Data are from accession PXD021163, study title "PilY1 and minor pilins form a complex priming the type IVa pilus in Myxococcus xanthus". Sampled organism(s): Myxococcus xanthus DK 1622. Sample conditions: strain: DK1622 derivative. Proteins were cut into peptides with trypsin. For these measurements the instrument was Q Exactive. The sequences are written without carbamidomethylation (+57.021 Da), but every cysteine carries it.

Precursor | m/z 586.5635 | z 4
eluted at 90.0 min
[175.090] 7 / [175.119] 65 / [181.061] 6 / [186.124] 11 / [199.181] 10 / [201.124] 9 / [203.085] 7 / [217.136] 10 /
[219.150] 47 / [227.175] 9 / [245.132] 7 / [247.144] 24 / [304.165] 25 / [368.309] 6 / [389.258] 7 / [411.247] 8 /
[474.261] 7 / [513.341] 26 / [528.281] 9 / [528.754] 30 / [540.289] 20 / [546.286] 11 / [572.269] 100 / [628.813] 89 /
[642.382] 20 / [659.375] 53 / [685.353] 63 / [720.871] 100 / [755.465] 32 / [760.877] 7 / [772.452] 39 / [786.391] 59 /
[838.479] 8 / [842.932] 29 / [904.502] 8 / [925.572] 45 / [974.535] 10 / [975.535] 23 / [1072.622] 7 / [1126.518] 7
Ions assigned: int MA-28 = 175.090, y1 = 175.119, b2 = 186.124, int IL-28 = 199.181, int LS = 201.124, int MA = 203.085, int LM-28 = 217.136, int IL = 227.175, int LM = 245.132, y3 = 411.247, b6-18 = 528.281, y9^2 = 528.754, y4 = 540.289, b6 = 546.286, y10^2 = 572.269, y11^2 = 628.813, b7 = 659.375, y12^2 = 685.353, y13^2 = 720.871, b8 = 772.452, y14^2 = 786.391, y15^2 = 842.932, b10 = 974.535, y10-17 = 1126.518
Proposed peptide: GKTTSAILMALLSGMGRDEVHR
Reliability: 99%
PTMs: none
Elemental formula: C98H171N31O31S2
Monoisotopic mass: 2342.2199 Da
Mass error: +2.1 ppm
Source protein: ATPase, AAA family (MXAN_0309, Q1DFI4)
Position in protein: 106-127
Protein's organism: Myxococcus xanthus
Residues whose order the peaks leave open: G1-K2, T3-A6, G14-D18, V20-H21